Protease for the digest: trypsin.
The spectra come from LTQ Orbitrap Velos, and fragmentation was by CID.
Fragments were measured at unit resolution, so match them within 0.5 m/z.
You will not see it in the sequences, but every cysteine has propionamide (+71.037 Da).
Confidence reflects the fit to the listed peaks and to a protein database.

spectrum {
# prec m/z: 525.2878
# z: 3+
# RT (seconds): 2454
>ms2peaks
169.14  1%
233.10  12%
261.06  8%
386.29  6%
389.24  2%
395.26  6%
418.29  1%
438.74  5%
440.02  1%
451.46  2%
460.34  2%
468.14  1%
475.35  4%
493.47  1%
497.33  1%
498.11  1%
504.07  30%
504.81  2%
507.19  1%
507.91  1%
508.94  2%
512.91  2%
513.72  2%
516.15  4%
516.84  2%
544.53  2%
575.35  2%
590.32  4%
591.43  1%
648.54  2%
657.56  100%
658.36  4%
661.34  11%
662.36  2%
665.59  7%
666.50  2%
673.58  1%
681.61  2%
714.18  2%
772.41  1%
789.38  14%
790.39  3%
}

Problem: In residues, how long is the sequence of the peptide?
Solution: The peptide is 14 residues long.

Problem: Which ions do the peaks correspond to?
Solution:
m/z 657.56: y12++
m/z 438.74: y12+++
m/z 261.06: b2
m/z 516.15: b9++
m/z 233.10: a2

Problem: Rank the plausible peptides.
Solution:
1) M(+15.99)IPEADKTELGIIK (99%)

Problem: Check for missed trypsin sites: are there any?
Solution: 1 in total, after K7.